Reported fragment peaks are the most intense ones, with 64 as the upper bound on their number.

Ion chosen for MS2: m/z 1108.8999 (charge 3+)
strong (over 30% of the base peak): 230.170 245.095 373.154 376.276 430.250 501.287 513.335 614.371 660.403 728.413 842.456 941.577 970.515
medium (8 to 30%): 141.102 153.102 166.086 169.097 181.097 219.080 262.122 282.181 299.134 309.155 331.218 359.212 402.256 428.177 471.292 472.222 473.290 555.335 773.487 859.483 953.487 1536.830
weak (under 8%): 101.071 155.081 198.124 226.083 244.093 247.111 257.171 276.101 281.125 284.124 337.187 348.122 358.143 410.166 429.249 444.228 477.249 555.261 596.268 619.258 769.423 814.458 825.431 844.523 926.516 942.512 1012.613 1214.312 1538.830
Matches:
- [TMT6plex]-EAALNNQPM[Oxidation]QVM[Oxidation]AEPSNEPAPALFHK[TMT6plex] 99%
Molecular formula: C139[13C]8H232N36[15N]2O45S2
Mass error: +2.8 ppm
Explained intensity: 84%
Backbone bonds with an ion: 16 of 25
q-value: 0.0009
Protein's organism: Mus musculus
Residues whose order the peaks leave open: P8-E14, P15-E18
Fragment annotation: imm(Q) (101.07), internal PA-CO (141.10), internal PA (169.10), internal M[Oxidation]A (219.08), internal NE-H2O (226.08), tag ion (230.17), internal NE (244.09), internal PM[Oxidation] (245.10), internal VM[Oxidation] (247.11), y_2^2 (257.17), internal M[Oxidation]Q (276.10), internal PSN-H2O (281.13), internal PAL (282.18), internal PSN (299.13), a_1 (331.22), internal PAPA (337.19), internal M[Oxidation]AE (348.12), b_1 (359.21), internal QPM[Oxidation] (373.15), y_1 (376.28), a_2 (402.26), internal EPSN (428.18), internal PALF (429.25), b_2 (430.25), y_6^2 (471.29), internal PM[Oxidation]QV (472.22), a_3 (473.29), b_3 (501.29), y_2 (513.34), y_8^2 (555.34), internal PSNEPA (596.27), b_4 (614.37), internal PM[Oxidation]QVM[Oxidation] (619.26), y_3 (660.40), b_5 (728.41), y_4 (773.49), a_6 (814.46), b_6-NH3 (825.43), b_6 (842.46), y_5 (844.52), y_6 (941.58), b_7-NH3 (953.49), b_7 (970.52), y_7 (1012.61), y_12 (1536.83)

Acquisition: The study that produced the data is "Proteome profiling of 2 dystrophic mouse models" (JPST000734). Biological source: Mus musculus. Conditions of this sample: strain: C57BL/6 background; material: tibialis anterior muscle; health: mixed: healthy and Duchenne muscular dystrophy models; multiplexed genotypes: wild type, mdx, mdx52 (3 mice each); fraction: IEF fraction 68. Protease used: trypsin. The instrument was Q Exactive, and the fragmentation method was HCD.